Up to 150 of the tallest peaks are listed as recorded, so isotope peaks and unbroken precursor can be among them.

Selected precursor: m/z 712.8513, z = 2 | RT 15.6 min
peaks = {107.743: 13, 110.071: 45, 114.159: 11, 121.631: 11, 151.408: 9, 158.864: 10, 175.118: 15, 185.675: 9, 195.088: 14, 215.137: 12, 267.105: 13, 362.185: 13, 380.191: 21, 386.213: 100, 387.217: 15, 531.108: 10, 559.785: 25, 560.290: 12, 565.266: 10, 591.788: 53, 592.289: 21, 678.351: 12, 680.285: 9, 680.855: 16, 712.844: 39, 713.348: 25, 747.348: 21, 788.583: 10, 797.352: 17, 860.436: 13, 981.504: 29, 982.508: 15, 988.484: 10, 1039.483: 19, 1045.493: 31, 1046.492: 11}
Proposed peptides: {"LEHGQLVM[Oxidation]DPNR": "confident, 99%"}
Mods: oxidation on M8; Molecular formula: C59H97N19O20S; Calculated monoisotopic mass: 1423.6878 Da; Bonds covered: 7 of 11; Precursor neutral mass: 1423.688 Da; Order not fixed by the main ion series: L1-E2, V7-D9, P10-N11
Matched peaks: y3 386.213; y10++ 591.788; H immonium 110.071; precursor++ 712.844; y9 1045.493; y9-CH4SO 981.504; y10-CH4SO++ 559.785; precursor++ isotope 713.348; y10++ isotope 592.289; y6 747.348; b3 380.191; b9 1039.483; y1 175.118; y3 isotope 387.217; y9-CH4SO isotope 982.508; HG internal 195.088; b3-H2O 362.185; EH internal 267.105; y7 860.436; y10-CH4SO++ isotope 560.290; b6 678.351; a2 215.137; y9 isotope 1046.492; b5 565.266; y8 988.484

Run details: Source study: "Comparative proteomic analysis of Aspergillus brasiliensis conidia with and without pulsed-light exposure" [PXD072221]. Sample: Aspergillus brasiliensis CBS 101740. Shotgun proteomics compared Aspergillus brasiliensis conidia exposed to a high-fluence pulsed-light treatment (xenon lamp) with untreated conidia, to assess molecular alterations such as oxidative damage. Four biological replicates per condition, label-free. Experimental condition: strain: CBS 101740; material: conidia; treatment: untreated control; dose: 0 J/cm2. Protease for the digest: trypsin. Instrument | Q Exactive HF.